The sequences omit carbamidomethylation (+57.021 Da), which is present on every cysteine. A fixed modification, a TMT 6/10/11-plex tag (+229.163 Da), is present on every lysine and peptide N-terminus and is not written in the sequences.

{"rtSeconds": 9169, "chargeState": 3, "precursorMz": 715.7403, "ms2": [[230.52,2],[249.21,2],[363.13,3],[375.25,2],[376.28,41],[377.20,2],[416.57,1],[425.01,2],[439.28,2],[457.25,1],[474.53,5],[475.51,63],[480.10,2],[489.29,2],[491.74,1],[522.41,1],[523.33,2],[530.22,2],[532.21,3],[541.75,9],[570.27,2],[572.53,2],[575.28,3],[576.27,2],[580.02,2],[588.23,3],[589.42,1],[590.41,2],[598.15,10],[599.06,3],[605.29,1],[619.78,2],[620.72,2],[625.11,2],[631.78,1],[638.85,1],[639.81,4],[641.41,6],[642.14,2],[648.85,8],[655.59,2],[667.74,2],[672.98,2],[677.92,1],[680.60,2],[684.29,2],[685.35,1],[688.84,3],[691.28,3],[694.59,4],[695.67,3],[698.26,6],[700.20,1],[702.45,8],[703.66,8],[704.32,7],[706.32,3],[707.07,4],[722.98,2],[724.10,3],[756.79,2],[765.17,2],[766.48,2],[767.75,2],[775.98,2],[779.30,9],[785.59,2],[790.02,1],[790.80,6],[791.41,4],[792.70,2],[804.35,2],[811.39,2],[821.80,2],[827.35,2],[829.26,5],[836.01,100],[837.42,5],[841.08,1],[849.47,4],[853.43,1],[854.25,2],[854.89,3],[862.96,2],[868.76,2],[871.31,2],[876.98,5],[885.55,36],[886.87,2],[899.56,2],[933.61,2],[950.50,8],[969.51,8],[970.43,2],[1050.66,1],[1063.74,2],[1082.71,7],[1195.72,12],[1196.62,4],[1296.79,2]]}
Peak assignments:
- y1, 376.28
- y2, 475.51
- y4, 702.45
- y5, 849.47
- y6, 950.50
- b5, 691.28
- b7, 969.51
- b8, 1082.71
- b8++, 541.75
- b9, 1195.72
- b9++, 598.15
- b10, 1296.79
- b10++, 648.85
- b12++, 779.30
- b13++, 836.01
- b14++, 885.55
- y6-NH3, 933.61
- y1 M+1, 377.20
- b7 M+1, 970.43
- b9 M+1, 1196.62
Call: LGGYAYDLITM(ox)NLVK 99%
Modifications: oxidation on M11 | Calculated mass: 2144.1957 Da | Precursor error: +1.6 ppm | Matched intensity: 63% | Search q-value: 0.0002 | Organism: Paratrimastix pyriformis | Measured neutral mass: 2144.199 Da

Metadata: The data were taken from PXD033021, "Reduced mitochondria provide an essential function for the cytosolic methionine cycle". Derived from Paratrimastix pyriformis. Recorded for this sample: material: cells; tmt channels: differential centrifugation subcellular fractions (LOPIT). The protease used was trypsin. The instrument was Orbitrap Fusion, and the fragmentation method was CID. Fragment masses are of low resolution, good to about 0.5 m/z.